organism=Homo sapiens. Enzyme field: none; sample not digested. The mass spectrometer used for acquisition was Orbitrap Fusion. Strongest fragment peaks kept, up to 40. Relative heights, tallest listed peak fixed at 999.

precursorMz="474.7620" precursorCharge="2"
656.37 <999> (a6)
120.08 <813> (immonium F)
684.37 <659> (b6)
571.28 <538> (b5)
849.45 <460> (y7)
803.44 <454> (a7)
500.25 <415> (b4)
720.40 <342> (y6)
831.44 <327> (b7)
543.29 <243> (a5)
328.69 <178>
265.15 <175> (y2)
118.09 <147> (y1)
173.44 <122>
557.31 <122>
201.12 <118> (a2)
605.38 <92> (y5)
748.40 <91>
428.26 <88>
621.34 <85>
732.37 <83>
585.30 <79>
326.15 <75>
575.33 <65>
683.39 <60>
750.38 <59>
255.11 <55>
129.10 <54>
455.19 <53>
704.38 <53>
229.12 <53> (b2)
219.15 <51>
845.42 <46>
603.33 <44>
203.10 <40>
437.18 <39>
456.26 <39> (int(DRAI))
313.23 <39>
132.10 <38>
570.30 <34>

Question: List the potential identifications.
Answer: {"VEDRAIFV": 0.99}

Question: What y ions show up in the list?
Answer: y1, y2, y5, y6 and y7.

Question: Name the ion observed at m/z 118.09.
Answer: The peak at m/z 118.09 belongs to y1, i.e. the last residue (V), charge 1+.

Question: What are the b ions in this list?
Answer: b2, b4, b5, b6 and b7.

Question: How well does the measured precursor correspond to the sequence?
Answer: The calculated value is m/z 474.7611, and the resulting error is +1.9 ppm.